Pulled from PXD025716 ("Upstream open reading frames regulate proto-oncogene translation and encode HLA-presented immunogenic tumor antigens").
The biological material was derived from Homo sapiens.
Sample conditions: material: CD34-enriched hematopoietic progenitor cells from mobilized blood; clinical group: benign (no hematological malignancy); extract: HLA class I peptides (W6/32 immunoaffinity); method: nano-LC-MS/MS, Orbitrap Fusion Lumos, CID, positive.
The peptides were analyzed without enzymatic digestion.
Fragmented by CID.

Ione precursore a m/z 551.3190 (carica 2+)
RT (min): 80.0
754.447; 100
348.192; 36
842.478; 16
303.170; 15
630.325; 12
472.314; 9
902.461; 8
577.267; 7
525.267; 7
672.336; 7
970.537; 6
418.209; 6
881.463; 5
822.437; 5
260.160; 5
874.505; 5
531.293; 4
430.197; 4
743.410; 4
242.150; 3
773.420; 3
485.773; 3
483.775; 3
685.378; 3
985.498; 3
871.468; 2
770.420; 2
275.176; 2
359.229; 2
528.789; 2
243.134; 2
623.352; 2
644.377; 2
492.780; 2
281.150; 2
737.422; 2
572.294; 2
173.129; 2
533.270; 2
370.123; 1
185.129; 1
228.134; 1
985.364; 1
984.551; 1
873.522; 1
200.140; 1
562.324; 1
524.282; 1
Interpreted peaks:
754.45,y7
348.19,b3
842.48,b8
630.33,b6
472.31,y4
970.54,b9
260.16,y2
743.41,b7
242.15,y2-H2O
359.23,y3
243.13,y2-NH3
623.35,int. PGQLVQ
737.42,y7-NH3
185.13,b2
Best candidate: ALYPGQLVQL
Probability: 99%
PTMs: none; Chemical formula: C52H84N12O14; Calculated monoisotopic mass: 1100.6230 Da; Bond coverage: 6 of 9; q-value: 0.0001; Species: Homo sapiens; Residues whose order the peaks leave open: A1-L2, P4-Q6
Likely co-fragmented peptide: NLDKLWTLV, 2+, precursor 551.32. Ions: b2 228.13, b6 770.42, b7 871.47, y7 874.51, b8 984.55